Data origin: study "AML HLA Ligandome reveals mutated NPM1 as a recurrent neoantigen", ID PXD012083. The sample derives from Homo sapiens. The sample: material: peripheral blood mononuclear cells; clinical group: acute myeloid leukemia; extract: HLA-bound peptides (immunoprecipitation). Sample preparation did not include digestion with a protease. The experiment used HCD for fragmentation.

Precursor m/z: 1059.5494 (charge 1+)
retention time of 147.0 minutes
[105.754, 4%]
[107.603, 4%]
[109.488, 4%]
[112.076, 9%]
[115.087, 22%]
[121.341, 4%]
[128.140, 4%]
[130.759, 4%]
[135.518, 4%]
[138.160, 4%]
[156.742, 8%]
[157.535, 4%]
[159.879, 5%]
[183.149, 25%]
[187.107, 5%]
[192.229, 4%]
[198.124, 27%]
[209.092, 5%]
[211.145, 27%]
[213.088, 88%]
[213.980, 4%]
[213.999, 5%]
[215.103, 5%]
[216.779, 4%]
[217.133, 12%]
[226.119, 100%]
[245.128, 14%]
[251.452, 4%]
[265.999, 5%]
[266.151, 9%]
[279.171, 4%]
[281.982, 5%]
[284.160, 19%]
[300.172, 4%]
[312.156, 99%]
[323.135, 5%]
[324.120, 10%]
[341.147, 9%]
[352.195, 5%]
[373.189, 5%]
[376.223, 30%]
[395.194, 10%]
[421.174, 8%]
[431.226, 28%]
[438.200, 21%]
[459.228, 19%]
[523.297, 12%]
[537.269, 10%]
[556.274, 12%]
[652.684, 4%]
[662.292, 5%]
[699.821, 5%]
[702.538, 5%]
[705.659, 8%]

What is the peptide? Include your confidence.
PQPDVFPLF
Confidence: 0.98

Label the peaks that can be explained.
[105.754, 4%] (?)
[107.603, 4%] (?)
[109.488, 4%] (?)
[112.076, 9%] (?)
[115.087, 22%] (?)
[121.341, 4%] (?)
[128.140, 4%] (?)
[130.759, 4%] (?)
[135.518, 4%] (?)
[138.160, 4%] (?)
[156.742, 8%] (?)
[157.535, 4%] (?)
[159.879, 5%] (?)
[183.149, 25%] (?)
[187.107, 5%] (?)
[192.229, 4%] (?)
[198.124, 27%] (a2)
[209.092, 5%] (?)
[211.145, 27%] (?)
[213.088, 88%] (?)
[213.980, 4%] (?)
[213.999, 5%] (?)
[215.103, 5%] (?)
[216.779, 4%] (?)
[217.133, 12%] (?)
[226.119, 100%] (b2)
[245.128, 14%] (?)
[251.452, 4%] (?)
[265.999, 5%] (?)
[266.151, 9%] (?)
[279.171, 4%] (y2)
[281.982, 5%] (?)
[284.160, 19%] (?)
[300.172, 4%] (?)
[312.156, 99%] (int PDV)
[323.135, 5%] (?)
[324.120, 10%] (?)
[341.147, 9%] (int QPD)
[352.195, 5%] (?)
[373.189, 5%] (?)
[376.223, 30%] (y3)
[395.194, 10%] (?)
[421.174, 8%] (b4-17)
[431.226, 28%] (?)
[438.200, 21%] (b4)
[459.228, 19%] (int PDVF)
[523.297, 12%] (y4)
[537.269, 10%] (b5)
[556.274, 12%] (?)
[652.684, 4%] (?)
[662.292, 5%] (?)
[699.821, 5%] (?)
[702.538, 5%] (?)
[705.659, 8%] (?)

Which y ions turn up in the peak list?
y2, y3 and y4.